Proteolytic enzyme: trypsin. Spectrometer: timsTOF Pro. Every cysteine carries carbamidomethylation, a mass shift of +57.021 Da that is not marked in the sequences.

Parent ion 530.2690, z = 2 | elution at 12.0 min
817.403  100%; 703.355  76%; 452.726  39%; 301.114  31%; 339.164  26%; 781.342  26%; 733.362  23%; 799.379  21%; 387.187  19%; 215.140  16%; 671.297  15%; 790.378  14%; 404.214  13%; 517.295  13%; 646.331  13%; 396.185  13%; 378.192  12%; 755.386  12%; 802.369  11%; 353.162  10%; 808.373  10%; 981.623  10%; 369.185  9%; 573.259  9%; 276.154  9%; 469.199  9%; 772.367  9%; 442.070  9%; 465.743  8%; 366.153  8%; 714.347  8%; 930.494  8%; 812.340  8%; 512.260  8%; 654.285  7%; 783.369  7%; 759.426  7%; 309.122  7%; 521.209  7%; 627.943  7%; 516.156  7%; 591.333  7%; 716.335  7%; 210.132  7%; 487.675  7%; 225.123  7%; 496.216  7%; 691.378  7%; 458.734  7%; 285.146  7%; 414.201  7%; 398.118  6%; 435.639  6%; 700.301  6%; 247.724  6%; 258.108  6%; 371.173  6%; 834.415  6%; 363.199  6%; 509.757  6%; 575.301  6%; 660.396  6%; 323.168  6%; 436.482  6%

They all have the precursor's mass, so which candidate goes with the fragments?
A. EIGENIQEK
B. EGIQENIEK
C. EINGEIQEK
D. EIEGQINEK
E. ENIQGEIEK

Answer: C (EINGEIQEK). Looking at matched b and y ions, we get 6 for A, 4 for B, 9 for C, 4 for D and 6 for E.

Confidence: secure, 99%
What each peak is: 215.140 is a2, 225.123 is b2-H2O, 258.108 is internal-QE, 276.154 is y2, 301.114 is internal-NGE, 339.164 is b3-H2O, 387.187 is y3-NH3, 396.185 is b4-H2O, 404.214 is y3, 414.201 is b4, 465.743 is y8^2, 517.295 is y4, 646.331 is y5, 703.355 is y6, 799.379 is y7-H2O, 817.403 is y7, 930.494 is y8